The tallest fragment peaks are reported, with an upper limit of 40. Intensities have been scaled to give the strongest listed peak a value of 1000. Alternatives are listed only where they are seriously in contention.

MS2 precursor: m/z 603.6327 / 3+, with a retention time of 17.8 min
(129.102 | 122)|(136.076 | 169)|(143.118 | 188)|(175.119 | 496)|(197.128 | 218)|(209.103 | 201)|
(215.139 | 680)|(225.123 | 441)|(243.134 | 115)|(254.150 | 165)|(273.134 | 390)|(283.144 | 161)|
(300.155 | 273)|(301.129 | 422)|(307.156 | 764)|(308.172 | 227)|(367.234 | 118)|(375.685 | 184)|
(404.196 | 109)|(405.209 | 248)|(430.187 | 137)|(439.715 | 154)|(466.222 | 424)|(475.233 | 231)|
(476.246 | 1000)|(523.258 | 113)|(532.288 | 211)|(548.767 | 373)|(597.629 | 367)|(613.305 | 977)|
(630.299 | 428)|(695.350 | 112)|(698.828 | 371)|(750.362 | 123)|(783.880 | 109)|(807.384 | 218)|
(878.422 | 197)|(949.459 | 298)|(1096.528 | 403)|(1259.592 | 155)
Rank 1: ELGIHYFAAGHHATER
Conf.: 0.99
Chemical formula: C81H117N25O23; Calculated monoisotopic mass: 1807.8754 Da; Precursor error: +0.5 ppm; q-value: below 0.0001; Protein: GTP cyclohydrolase 1 type 2 homolog (VSAL_I0840, B6EHM5); Position in protein: 209-224; Species: Aliivibrio salmonicida; Residues the ladder does not order: E1-L2, T14-E15
Peak identities: y4+ (476.246), y5+ (613.305), y5++ (307.156), a2+ (215.139), y1+ (175.119), b2-H2O+ (225.123), y11++ (630.299), int. HY (301.129), y10+ (1096.528), int. HY-CO (273.134), y10++ (548.767), y12++ (698.828), precursor-H2O+++ (597.629), y9+ (949.459), b3+ (300.155), y3+ (405.209), y9++ (475.233), int. GIH (308.172), y7+ (807.384), b5-H2O+ (532.288), int. HA (209.103), y8+ (878.422), y6++ (375.685), immonium Y (136.076), y11+ (1259.592), y8++ (439.715), y6+ (750.362), b2+ (243.134), b6-H2O+ (695.350), y7++ (404.196), y14++ (783.880)

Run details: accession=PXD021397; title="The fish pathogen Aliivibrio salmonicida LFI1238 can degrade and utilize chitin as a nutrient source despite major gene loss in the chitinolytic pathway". The sample comes from Aliivibrio salmonicida LFI1238. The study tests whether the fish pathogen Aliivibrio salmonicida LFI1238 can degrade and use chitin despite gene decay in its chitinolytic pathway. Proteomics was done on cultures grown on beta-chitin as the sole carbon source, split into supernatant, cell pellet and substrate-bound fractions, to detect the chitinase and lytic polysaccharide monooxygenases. Sample conditions: strain: LFI1238; medium: minimal medium with 1% beta-chitin as sole carbon source; time: mid-exponential phase. The digesting enzyme was trypsin. Spectra were recorded on Q Exactive using HCD fragmentation.